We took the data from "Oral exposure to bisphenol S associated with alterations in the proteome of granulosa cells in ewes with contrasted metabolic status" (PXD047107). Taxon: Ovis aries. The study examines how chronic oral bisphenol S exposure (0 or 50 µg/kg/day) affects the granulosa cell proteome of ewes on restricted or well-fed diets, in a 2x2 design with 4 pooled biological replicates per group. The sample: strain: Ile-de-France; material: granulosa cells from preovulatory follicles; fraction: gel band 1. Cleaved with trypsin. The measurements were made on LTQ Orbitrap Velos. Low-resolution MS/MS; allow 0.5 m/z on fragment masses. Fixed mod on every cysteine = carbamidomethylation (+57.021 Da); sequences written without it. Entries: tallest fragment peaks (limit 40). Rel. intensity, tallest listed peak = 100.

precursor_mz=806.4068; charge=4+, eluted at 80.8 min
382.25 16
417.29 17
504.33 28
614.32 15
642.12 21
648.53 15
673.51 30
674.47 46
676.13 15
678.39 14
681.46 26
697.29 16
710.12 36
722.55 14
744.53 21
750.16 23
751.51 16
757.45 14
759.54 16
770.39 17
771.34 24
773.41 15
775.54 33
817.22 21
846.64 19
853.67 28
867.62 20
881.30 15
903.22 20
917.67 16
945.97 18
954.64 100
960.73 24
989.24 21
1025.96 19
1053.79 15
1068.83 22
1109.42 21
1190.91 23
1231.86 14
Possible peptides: {"DLVVTQVVHGAALDVDEEGTEGAAATGISIER": "90%"}
Elemental formula: C136H224N38O52
Error: -2.2 ppm
Share of listed intensity explained: 36%
Protein match: Uncharacterized protein (LOC101116892, A0AC11BCX1)
Identified fragments:
y3 +IER: 417.29
y4 +S: 504.33
y6 +GI: 674.47
y7 +T: 775.54
y8 +A: 846.64
y9 +A: 917.67
y17(2+): 853.67
y18(2+) +V: 903.22
y19(2+) +D: 960.73
b14(2+): 710.12
b15(2+) +V: 759.54
b16(2+) +D: 817.22
b18(2+) +EE: 945.97